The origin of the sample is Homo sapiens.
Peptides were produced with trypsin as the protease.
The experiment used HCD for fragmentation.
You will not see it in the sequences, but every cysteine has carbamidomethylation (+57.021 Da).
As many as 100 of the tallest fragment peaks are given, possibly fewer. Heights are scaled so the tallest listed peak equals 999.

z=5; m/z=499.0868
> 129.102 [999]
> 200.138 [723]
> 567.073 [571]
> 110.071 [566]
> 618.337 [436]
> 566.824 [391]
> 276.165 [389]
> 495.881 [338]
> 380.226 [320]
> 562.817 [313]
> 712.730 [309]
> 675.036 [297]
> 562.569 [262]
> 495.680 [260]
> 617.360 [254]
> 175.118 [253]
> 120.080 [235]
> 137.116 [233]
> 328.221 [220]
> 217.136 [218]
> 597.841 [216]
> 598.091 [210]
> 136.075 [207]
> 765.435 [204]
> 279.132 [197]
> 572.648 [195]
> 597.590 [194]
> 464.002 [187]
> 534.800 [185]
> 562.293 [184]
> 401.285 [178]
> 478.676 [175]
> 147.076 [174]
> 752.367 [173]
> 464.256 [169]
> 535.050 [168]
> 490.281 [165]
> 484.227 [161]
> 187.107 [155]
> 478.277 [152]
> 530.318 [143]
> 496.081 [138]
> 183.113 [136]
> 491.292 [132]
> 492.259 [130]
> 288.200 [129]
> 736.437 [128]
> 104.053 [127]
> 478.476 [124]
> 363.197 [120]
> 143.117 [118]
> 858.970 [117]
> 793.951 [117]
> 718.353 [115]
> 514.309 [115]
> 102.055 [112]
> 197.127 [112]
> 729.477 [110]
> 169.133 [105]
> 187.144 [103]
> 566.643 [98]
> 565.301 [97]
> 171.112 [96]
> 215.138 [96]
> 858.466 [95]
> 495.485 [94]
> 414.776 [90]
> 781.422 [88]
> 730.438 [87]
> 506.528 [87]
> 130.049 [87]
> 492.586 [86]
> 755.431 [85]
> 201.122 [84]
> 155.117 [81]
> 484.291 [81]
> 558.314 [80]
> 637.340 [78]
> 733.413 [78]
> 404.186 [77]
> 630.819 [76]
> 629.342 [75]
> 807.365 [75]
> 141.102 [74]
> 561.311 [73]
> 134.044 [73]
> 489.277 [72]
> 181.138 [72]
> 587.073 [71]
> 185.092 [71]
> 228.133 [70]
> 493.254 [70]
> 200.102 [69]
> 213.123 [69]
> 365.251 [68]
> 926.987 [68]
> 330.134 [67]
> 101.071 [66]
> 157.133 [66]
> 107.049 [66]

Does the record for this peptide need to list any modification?
No modifications to list.

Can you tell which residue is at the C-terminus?
R, arginine.

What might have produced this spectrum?
- NIKLGIHEDSQNRKKLSELLR (confidence 99%)

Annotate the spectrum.
* 101.071 = imm. Q
* 102.055 = imm. E
* 110.071 = imm. H
* 175.118 = y1
* 200.138 = a2
* 228.133 = b2
* 288.200 = y2
* 380.226 = b7-NH3^2+
* 401.285 = y3
* 491.292 = y12^3+
* 495.485 = precursor-H2O^5+
* 495.680 = precursor-NH3^5+
* 495.881 = precursor-NH3^5+ iso1
* 496.081 = precursor-NH3^5+ iso2
* 530.318 = y4
* 572.648 = y14^3+
* 617.360 = y5
* 618.337 = y15^3+
* 675.036 = y17^3+
* 712.730 = y18^3+
* 730.438 = y6
* 736.437 = y12^2+
* 755.431 = y19^3+
* 793.951 = y13^2+
* 858.466 = y14^2+
* 858.970 = y14^2+ iso1
* 926.987 = y15^2+

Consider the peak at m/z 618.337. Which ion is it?
m/z 618.337: y15^3+, the last 15 residues (HEDSQNRKKLSELLR), charge 3+.

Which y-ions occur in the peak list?
y1, y2, y3, y4, y5, y6, y12, y13, y14, y15, y17, y18 and y19.

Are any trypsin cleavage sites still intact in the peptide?
Cleavage was missed after K3, R13, K14 and K15, for a total of 4.

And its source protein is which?
Heat shock protein HSP 90-alpha (HSP90AA1, P07900), residues 444 to 464.